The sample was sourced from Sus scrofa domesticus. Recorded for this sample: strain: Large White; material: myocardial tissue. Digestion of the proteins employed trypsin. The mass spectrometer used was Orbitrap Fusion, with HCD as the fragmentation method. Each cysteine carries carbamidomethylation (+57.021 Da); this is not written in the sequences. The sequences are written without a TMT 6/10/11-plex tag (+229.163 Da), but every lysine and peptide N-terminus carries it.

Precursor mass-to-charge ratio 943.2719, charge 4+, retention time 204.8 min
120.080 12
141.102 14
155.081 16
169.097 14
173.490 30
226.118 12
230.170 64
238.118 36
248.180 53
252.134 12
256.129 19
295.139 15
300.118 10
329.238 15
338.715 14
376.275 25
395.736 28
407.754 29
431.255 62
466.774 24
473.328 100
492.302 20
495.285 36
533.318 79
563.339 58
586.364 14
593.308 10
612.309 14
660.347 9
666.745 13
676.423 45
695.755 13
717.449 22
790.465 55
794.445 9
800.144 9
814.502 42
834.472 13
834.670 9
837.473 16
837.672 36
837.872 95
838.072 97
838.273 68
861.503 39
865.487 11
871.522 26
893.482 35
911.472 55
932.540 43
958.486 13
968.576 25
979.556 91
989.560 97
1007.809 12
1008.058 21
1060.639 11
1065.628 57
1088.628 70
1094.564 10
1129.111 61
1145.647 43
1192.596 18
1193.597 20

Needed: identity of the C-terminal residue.
K, that is, lysine.

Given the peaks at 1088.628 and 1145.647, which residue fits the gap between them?
The gap comes to 57.019. The residue that fits is glycine (G), residue mass 57.021.

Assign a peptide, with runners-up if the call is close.
  VYAINAAGVGPASLPSDPATARDPIAPPGPPFPK [near certain, 99%]

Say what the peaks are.
120.08 imm. F, 141.10 internal PA-CO, 155.08 internal GP, 169.10 internal PA, 226.12 internal GPA, 230.17 whole tag, 238.12 internal PAS-H2O, 252.13 internal PPG, 256.13 internal PAS, 300.12 internal PSD, 329.24 b1, 376.28 y1, 407.75 y5++, 473.33 y2, 492.30 b2, 533.32 y8++, 563.34 b3, 593.31 internal PPGPPF, 612.31 internal PATARD, 676.42 b4, 717.45 y4, 790.47 b5, 814.50 y5, 861.50 b6, 871.52 y6, 932.54 b7, 968.58 y7, 979.56 y17++, 989.56 b8, 1060.64 a9, 1065.63 y8, 1088.63 b9, 1129.11 y20++, 1145.65 b10

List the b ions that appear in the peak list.
b1, b2, b3, b4, b5, b6, b7, b8, b9 and b10.